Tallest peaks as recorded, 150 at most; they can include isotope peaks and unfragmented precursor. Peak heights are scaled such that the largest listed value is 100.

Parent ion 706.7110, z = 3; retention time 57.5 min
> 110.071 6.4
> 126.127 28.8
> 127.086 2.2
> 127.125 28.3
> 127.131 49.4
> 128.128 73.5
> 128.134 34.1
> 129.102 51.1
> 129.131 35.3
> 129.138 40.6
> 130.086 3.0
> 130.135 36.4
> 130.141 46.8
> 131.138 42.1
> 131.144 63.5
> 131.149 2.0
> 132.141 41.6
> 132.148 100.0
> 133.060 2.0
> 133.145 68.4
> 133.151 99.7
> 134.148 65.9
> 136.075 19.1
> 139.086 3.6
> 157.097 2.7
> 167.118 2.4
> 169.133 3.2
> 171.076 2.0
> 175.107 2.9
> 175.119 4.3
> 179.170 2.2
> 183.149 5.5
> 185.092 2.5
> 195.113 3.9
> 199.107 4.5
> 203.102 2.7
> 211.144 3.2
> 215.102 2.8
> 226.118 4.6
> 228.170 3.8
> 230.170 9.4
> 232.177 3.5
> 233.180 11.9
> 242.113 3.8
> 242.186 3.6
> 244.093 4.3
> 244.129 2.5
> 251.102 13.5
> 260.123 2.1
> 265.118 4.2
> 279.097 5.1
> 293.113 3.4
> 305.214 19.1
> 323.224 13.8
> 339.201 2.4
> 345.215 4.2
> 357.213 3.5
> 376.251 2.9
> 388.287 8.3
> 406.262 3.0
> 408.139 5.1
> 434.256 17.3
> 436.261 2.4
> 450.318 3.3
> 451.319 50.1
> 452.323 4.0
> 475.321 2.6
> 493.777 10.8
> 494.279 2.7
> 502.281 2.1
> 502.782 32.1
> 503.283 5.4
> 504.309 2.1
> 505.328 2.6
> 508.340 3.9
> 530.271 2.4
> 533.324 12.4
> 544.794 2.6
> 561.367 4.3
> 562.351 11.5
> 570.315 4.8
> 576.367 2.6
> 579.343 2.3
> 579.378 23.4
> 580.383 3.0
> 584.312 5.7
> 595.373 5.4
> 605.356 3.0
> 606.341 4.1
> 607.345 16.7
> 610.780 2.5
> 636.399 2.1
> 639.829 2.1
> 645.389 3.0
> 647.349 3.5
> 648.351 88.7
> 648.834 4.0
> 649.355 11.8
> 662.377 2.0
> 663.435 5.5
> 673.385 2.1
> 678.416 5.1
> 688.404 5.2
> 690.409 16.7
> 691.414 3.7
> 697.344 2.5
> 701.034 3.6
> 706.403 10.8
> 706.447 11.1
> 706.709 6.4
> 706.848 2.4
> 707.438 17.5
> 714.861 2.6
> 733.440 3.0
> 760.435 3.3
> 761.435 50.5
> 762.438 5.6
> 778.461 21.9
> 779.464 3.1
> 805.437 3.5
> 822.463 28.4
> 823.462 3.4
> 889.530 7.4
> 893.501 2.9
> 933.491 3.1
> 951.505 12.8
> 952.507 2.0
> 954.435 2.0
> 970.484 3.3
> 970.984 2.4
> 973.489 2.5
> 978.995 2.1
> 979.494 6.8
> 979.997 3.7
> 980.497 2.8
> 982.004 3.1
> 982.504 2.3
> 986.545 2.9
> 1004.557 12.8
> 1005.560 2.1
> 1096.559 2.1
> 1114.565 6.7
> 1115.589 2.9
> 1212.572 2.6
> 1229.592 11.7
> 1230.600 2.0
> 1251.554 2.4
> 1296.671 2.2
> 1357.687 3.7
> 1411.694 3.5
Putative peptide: EVDLK(tmtpro)DYEDQQK(tmtpro)
Certainty: secure
Theoretical neutral mass: 2117.1138 Da; Share of listed intensity explained: 66%; Cleavages seen: 7 of 11; Precursor neutral mass: 2117.111 Da
Fragment assignments:
* 126.127 = reporter
* 127.125 = reporter
* 127.131 = reporter
* 128.128 = reporter
* 128.134 = reporter
* 129.131 = reporter
* 129.138 = reporter
* 130.135 = reporter
* 130.141 = reporter
* 131.138 = reporter
* 131.144 = reporter
* 131.149 = reporter
* 132.141 = reporter
* 132.148 = reporter
* 133.145 = reporter
* 133.151 = reporter
* 134.148 = reporter
* 136.075 = imm. Y
* 305.214 = cleaved tag
* 408.139 = int DYE
* 436.261 = b5-18^2
* 451.319 = y1
* 452.323 = y1 iso1
* 493.777 = b6-18^2
* 494.279 = b6-18^2 iso1
* 502.782 = b6^2
* 503.283 = b6^2 iso1
* 561.367 = y2-18
* 562.351 = y2-17
* 579.378 = y2
* 580.383 = y2 iso1
* 584.312 = b7^2
* 639.829 = b8-18^2
* 648.834 = b8^2
* 690.409 = y3-17
* 691.414 = y3-17 iso1
* 697.344 = b9-18^2
* 701.034 = precursor-17^3
* 706.709 = precursor^3
* 805.437 = y4-17
* 822.463 = y4
* 823.462 = y4 iso1
* 889.530 = b5
* 933.491 = y5-18
* 951.505 = y5
* 952.507 = y5 iso1
* 986.545 = b6-18
* 1004.557 = b6
* 1005.560 = b6 iso1
* 1096.559 = y6-18
* 1114.565 = y6
* 1212.572 = y7-17
* 1229.592 = y7
* 1230.600 = y7 iso1
* 1296.671 = b8
* 1411.694 = b9

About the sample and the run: Taxon: Homo sapiens. Cleavage enzyme: trypsin. The instrument in this experiment was Orbitrap Exploris 480; ions were fragmented by HCD.